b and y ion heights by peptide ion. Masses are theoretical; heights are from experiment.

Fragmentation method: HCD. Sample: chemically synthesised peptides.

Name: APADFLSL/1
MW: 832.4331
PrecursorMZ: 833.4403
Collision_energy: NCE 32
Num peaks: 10
132.102 1 y1
169.097 38 b2
219.134 10 y2
240.134 18 b3
332.218 2 y3
355.161 100 b4
502.230 75 b5
615.314 42 b6
702.346 13 b7
762.403 9 y7

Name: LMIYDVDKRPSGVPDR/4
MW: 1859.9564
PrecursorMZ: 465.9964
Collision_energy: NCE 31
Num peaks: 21
175.119 24 y1
194.103 4 y3^2
245.132 18 b2
290.146 1 y2
364.190 1 y7^2
387.199 13 y3
409.226 5 y11^3
442.241 4 y8^2
447.569 6 y12^3
486.267 9 y4
501.923 28 y13^3
506.288 70 y9^2
539.618 25 y14^3
543.289 2 y5
563.802 22 y10^2
583.298 13 y15^3
613.336 33 y11^2
670.849 76 y12^2
727.373 7 y7
752.381 100 y13^2
808.923 10 y14^2

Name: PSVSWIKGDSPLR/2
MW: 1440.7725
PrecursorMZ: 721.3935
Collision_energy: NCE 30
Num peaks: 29
175.119 15 y1
185.092 24 b2
284.160 19 b3
371.193 24 b4
385.256 7 y3
386.719 2 y7^2
443.261 3 y8^2
472.288 73 y4
529.269 19 b10^2
536.301 8 y9^2
557.272 25 b5
579.817 33 y10^2
587.315 7 y5
629.351 35 y11^2
634.338 2 b12^2
644.336 78 y6
670.356 17 b6
672.867 37 y12^2
772.431 100 y7
798.451 6 b7
855.472 3 b8
885.515 64 y8
970.499 23 b9
1057.531 3 b10
1071.595 37 y9
1158.627 50 y10
1257.695 10 y11
1267.668 3 b12
1344.727 7 y12

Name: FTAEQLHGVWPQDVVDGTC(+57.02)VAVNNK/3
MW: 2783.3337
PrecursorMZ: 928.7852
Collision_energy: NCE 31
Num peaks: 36
147.113 8 y1
249.123 11 b2
261.156 19 y2
375.199 51 y3
402.705 3 y7^2
449.203 4 b4
474.267 35 y4
545.304 49 y5
577.262 8 b5
585.291 5 b10^2
633.817 7 b11^2
644.373 20 y6
690.346 8 b6
697.846 5 b12^2
755.360 12 b13^2
804.403 24 y7
804.894 3 b14^2
808.391 9 y15^2
827.405 19 b7
884.426 28 b8
901.431 7 y16^2
905.451 11 y8
962.472 47 y9
983.495 93 b9
1077.499 60 y10
1169.574 100 b10
1176.568 43 y11
1262.600 3 b23^2
1268.616 3 y23^2
1275.636 9 y12
1390.663 13 y13
1394.685 4 b12
1509.712 13 b13
1608.781 5 b14
1615.774 4 y15
1707.849 3 b15

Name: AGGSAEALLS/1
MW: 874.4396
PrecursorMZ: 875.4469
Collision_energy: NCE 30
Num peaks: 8
186.087 3 b3
219.134 6 y2
273.119 24 b4
344.156 21 b5
473.199 53 b6
544.236 100 b7
657.320 79 b8
770.404 14 b9

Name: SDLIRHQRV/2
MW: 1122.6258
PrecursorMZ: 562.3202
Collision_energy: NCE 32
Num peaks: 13
203.066 3 b2
274.187 2 y2
316.150 14 b3
402.246 5 y3
404.749 4 y6^2
425.730 4 b7^2
429.234 3 b4
461.291 100 y7^2
503.781 18 b8^2
539.305 18 y4
585.336 10 b5
722.394 7 b6
850.453 5 b7

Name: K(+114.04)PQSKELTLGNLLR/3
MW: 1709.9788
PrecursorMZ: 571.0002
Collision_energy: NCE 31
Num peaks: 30
175.119 10 y1
288.203 6 y2
340.198 12 b2
342.195 2 b5^2
343.221 4 y6^2
393.745 2 y7^2
401.287 4 y3
406.717 14 b6^2
463.259 23 b7^2
468.257 12 b3
513.783 17 b8^2
515.330 13 y4
555.289 7 b4
570.325 14 b9^2
572.352 100 y5
578.856 2 y10^2
598.835 2 b10^2
622.372 5 y11^2
655.857 3 b11^2
683.383 10 b5
685.436 58 y6
712.399 3 b12^2
734.928 48 y13^2
786.483 54 y7
812.426 12 b6
899.567 15 y8
925.510 9 b7
1026.558 5 b8
1028.610 8 y9
1243.737 2 y11

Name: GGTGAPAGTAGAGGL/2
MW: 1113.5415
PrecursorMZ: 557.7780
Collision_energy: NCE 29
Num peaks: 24
115.050 4 b2
132.102 46 y1
189.123 41 y2
216.098 8 b3
246.145 27 y3
273.119 7 b4
317.182 7 y4
344.156 32 b5
374.203 13 y5
441.209 4 b6
445.241 18 y6
512.246 6 b7
546.288 5 y7
569.268 3 b8
603.310 11 y8
670.315 4 b9
674.347 5 y9
741.353 4 b10
771.400 100 y10
798.374 5 b11
842.437 4 y11
869.411 5 b12
926.433 5 b13
983.454 9 b14

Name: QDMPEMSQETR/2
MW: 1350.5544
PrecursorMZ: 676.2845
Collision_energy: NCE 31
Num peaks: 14
175.119 3 y1
244.093 36 b2
276.167 10 y2
375.133 17 b3
405.209 4 y3
489.221 34 y8^2
533.268 4 y4
554.742 7 y9^2
620.300 21 y5
751.340 25 y6
880.383 16 y7
977.436 100 y8
1108.476 17 y9
1223.503 5 y10

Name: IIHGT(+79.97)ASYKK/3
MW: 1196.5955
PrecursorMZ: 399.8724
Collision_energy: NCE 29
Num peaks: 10
147.113 100 y1
219.639 11 y3^2
227.175 30 b2
263.155 22 y4^2
275.208 46 y2
364.234 25 b3
486.221 43 y8^2
525.303 46 y4
542.763 16 y9^2
596.340 27 y5

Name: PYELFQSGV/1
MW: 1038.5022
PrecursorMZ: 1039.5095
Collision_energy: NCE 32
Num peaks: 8
175.108 2 y2
261.123 36 b2
262.140 2 y3
390.166 100 b3
503.250 55 b4
650.318 20 b5
778.377 9 b6
865.409 3 b7

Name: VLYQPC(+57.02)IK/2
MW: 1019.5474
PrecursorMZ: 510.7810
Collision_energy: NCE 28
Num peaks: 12
147.113 4 y1
213.160 40 b2
260.197 3 y2
376.223 5 b3
404.705 9 y6^2
420.228 3 y3
461.247 4 y7^2
504.282 2 b4
517.280 100 y4
645.339 10 y5
808.402 89 y6
921.486 15 y7

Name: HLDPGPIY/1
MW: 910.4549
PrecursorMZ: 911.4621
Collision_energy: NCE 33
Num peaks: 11
251.150 29 b2
295.165 3 y2
366.177 55 b3
392.218 34 y3
449.239 19 y4
463.230 5 b4
520.251 14 b5
546.292 100 y5
617.304 3 b6
661.319 28 y6
730.388 16 b7

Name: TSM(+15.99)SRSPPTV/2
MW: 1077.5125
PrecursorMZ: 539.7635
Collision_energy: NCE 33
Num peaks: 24
118.086 37 y1
189.087 52 b2
219.134 7 y2
290.131 4 b5^2
316.187 35 y3
333.647 23 b6^2
336.122 5 b3
382.174 68 b7^2
413.239 71 y4
423.154 2 b4
430.700 53 b8^2
445.724 2 y8^2
481.224 24 b9^2
489.240 3 y9^2
500.271 12 y5
579.255 38 b5
656.373 13 y6
666.288 100 b6
743.405 76 y7
763.340 11 b7
860.393 8 b8
890.440 65 y8
961.441 43 b9
977.472 11 y9